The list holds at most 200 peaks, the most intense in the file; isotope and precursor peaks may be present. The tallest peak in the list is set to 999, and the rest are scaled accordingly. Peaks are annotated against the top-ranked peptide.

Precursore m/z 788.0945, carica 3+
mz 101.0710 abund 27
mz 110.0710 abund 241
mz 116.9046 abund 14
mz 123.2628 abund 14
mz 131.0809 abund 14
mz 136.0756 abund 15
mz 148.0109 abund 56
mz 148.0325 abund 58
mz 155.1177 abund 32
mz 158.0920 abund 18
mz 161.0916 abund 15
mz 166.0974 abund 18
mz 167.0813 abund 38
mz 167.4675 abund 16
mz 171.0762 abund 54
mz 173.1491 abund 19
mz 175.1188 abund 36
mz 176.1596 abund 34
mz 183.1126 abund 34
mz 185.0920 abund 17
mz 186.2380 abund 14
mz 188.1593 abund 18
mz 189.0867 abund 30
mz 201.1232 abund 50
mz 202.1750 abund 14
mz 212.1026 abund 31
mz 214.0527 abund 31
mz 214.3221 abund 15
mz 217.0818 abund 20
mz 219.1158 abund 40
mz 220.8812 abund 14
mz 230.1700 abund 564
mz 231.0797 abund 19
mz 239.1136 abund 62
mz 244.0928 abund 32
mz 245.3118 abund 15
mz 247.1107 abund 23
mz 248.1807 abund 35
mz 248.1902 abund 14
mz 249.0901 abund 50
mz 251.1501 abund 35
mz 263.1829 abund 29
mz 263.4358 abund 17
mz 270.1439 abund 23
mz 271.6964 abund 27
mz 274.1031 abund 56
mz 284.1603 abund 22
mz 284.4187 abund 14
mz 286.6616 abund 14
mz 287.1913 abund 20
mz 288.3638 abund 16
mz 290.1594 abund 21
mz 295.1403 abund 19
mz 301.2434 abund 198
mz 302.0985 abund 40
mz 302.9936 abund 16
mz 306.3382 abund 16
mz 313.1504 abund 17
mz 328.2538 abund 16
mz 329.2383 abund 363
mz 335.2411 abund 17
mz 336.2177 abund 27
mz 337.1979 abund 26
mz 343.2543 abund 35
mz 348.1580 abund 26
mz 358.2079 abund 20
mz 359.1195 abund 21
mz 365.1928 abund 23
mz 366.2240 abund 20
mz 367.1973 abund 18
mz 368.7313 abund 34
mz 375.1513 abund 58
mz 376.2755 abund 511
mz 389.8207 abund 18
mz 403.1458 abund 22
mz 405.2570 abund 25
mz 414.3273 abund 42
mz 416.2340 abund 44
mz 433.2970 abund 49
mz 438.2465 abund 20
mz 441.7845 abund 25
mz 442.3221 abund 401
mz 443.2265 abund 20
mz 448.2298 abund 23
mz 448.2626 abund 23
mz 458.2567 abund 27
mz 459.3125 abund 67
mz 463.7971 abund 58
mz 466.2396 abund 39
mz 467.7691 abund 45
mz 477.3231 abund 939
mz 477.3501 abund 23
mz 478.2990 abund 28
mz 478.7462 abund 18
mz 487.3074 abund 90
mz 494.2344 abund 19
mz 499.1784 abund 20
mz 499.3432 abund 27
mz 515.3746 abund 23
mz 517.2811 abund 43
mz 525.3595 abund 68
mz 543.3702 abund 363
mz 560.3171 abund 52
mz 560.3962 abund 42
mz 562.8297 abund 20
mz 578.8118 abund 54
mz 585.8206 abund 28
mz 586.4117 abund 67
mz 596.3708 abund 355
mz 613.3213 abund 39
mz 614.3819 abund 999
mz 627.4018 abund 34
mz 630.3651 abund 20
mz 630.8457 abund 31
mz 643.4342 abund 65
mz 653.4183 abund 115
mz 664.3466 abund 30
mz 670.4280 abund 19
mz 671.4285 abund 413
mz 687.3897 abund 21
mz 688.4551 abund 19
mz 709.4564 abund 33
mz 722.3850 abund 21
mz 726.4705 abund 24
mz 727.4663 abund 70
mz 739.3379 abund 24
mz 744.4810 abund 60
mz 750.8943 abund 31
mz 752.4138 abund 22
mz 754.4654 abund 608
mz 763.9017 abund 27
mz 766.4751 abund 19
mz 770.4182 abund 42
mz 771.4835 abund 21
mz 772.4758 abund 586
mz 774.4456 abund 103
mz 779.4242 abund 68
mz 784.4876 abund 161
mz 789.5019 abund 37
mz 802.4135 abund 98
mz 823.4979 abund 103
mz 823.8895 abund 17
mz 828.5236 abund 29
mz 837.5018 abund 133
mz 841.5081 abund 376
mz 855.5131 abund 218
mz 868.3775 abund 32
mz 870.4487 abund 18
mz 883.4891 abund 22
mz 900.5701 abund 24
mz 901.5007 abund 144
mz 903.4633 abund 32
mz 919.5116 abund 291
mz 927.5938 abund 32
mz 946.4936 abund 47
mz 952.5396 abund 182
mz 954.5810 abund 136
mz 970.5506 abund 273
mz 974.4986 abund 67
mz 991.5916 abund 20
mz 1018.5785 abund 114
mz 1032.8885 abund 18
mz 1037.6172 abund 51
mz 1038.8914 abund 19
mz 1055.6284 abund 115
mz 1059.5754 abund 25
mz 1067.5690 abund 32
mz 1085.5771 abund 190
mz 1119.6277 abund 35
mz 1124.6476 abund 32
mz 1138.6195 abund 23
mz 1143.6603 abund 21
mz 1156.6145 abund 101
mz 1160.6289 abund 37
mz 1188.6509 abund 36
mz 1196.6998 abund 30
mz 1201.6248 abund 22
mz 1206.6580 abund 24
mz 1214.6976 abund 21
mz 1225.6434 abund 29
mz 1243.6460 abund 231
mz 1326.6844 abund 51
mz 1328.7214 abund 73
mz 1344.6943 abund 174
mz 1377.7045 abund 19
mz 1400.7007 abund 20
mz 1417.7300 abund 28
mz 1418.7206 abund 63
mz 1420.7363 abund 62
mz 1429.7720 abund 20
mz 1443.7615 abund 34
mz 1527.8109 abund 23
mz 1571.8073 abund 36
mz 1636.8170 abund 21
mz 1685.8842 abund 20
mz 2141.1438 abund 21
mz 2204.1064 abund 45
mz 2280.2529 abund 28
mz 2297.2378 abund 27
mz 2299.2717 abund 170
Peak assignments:
- y1 +K[TMT6plex], 376.2755
- y2 +T, 477.3231
- y3 +H, 614.3819
- y4 +L, 727.4663
- y5 +G, 784.4876
- y6 +G, 841.5081
- y7 +E, 970.5506
- y8 +D, 1085.5771
- y9 +A, 1156.6145
- y9++, 578.8118
- y10 +S, 1243.6460
- y11 +T, 1344.6943
- y12 +V, 1443.7615
- y12++, 722.3850
- b1 +[TMT6plex]-V, 329.2383
- b2 +L, 442.3221
- b3 +T, 543.3702
- b4 +Q, 671.4285
- b5 +T, 772.4758
- b6 +M[Oxidation], 919.5116
- b7 +V, 1018.5785
- b8 +T, 1119.6277
- b9 +S, 1206.6580
- y2-H2O, 459.3125
- y3-H2O, 596.3708
- y4-H2O, 709.4564
- y5-H2O, 766.4751
- y6-H2O, 823.4979
- y7-H2O, 952.5396
- y8-H2O, 1067.5690
- y10-H2O, 1225.6434
- y10-H2O++, 613.3213
- y11-H2O, 1326.6844
- b3-H2O, 525.3595
- b4-H2O, 653.4183
- b5-H2O, 754.4654
- b6-CH4SO, 855.5131
- b6-H2O, 901.5007
- b7-CH4SO, 954.5810
- b8-CH4SO, 1055.6284
- b9-H2O, 1188.6509
- b11-CH4SO, 1328.7214
- b14-CH4SO, 1571.8073
- a1, 301.2434
- a2, 414.3273
- a3, 515.3746
- a4, 643.4342
- a5, 744.4810
- internal TS-CO, 161.0916
- internal TS-H2O, 171.0762
- internal VT-H2O, 183.1126
- internal TS, 189.0867
- internal VT, 201.1232
- internal M[Oxidation]V-CO, 219.1158
- internal TM[Oxidation]-H2O, 231.0797
- internal HT, 239.1136
- internal EGG, 244.0928
- internal M[Oxidation]V, 247.1107
- internal TM[Oxidation], 249.0901
- internal LH, 251.1501
- internal SAD, 274.1031
- internal DEG, 302.0985
- internal TM[Oxidation]V, 348.1580
- internal DEGG, 359.1195
- internal GGLH, 365.1928
- internal TSAD, 375.1513
- internal SADE, 403.1458
- imm Q, 101.0710
- imm H, 110.0710
- tag ion, 230.1700
Best match: [TMT6plex]-VLTQTM[Oxidation]VTSADEGGLHTK[TMT6plex], probability 99%
PTMs: a TMT 6/10/11-plex tag on the N-terminus, oxidation on M6 and a TMT 6/10/11-plex tag on K18; Calculated mass: 2361.2616 Da; Precursor mass error: +0.0 ppm; Bonds covered: 17 of 17

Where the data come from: Digestion of the proteins employed trypsin. MS instrument: Orbitrap Fusion Lumos.